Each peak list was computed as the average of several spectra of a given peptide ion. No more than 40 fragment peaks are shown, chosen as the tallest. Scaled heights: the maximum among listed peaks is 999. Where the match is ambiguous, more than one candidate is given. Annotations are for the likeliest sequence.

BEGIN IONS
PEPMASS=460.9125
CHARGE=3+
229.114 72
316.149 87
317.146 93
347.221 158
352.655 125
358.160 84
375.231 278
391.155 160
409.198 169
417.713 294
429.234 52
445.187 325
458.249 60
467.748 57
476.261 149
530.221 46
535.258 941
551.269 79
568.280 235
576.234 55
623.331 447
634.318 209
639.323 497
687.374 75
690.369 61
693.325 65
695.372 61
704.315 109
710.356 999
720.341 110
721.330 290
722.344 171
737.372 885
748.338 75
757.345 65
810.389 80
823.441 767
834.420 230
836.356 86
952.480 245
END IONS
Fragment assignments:
m/z 568.280: y4
m/z 639.323: y5
m/z 710.356: y6
m/z 823.441: y7
m/z 952.480: y8
m/z 634.318: y11++
m/z 316.149: b3
m/z 429.234: b4
m/z 551.269: y4-NH3
m/z 693.325: y6-NH3
m/z 467.748: y8-H2O++
m/z 358.160: int DLE
m/z 445.187: int SDLE
Sequences that fit:
1. ISDLELAAQQHR, 0.99
PTMs: none
Chemical formula: C58H97N19O20
Calculated mass: 1379.7157 Da
Backbone bonds with an ion: 7 of 11
Residues whose order the peaks leave open: S2-D3, Q9-R12

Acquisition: Sample organism: Zea mays. The technique used to fragment the peptides was CID.